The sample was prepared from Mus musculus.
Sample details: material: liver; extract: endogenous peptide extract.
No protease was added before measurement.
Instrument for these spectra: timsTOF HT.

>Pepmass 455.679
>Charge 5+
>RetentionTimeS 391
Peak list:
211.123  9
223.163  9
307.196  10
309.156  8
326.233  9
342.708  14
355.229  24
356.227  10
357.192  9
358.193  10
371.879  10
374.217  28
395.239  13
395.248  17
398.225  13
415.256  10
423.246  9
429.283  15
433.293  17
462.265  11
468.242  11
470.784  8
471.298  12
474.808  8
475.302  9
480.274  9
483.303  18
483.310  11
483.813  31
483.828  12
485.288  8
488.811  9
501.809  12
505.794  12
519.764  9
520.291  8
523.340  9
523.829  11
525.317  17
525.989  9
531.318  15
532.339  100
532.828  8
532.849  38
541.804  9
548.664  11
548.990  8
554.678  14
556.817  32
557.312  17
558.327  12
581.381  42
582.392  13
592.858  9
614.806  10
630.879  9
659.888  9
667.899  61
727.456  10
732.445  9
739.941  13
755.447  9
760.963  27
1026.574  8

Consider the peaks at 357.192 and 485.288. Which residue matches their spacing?
Observed difference: 128.096. Matching residue: lysine (K). Residue mass: 128.095.

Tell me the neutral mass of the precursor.
Result 2273.359 Da; calc: (m/z − 1.00728) × 5.

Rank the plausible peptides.
RAEKKAAGKGDVPTKRPPVLR, 0.99

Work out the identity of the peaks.
581.381 y5, 433.293 y7 2+, 483.813 y8 2+, 532.339 y9 2+, 355.229 y9 3+, 667.899 y12 2+, 357.192 b3, 485.288 b4, 307.196 b5 2+, 342.708 b6 2+, 755.447 b7, 470.784 b9 2+, 556.817 b11 2+, 474.808 y8-H2O 2+, 475.302 y8-NH3 2+, 523.340 y9-H2O 2+, 523.829 y9-NH3 2+, 630.879 y11-NH3 2+, 211.123 b2-NH3, 398.225 b8-NH3 2+, 727.456 a7, 483.303 internal PTKR

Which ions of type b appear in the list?
b3, b4, b5, b6, b7, b9 and b11.